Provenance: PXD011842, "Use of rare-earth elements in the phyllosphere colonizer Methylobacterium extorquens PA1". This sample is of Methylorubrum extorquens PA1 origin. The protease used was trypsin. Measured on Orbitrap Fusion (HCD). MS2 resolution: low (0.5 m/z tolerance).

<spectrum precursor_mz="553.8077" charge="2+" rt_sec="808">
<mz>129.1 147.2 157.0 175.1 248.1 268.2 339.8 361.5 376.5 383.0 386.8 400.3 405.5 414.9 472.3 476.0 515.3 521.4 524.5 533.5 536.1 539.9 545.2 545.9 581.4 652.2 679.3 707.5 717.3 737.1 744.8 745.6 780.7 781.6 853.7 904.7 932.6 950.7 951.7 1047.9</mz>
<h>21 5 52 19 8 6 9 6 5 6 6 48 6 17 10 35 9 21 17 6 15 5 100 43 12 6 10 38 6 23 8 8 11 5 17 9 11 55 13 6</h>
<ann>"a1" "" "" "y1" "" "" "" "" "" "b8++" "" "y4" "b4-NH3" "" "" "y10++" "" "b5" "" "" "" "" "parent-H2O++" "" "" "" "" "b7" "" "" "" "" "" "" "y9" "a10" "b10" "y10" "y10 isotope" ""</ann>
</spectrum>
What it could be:
1. RPPAVGEGPAR (almost certain)
Modified residues: none
Molecular formula: C47H79N17O14
Error: +1.5 ppm
Bond coverage: 6 of 10
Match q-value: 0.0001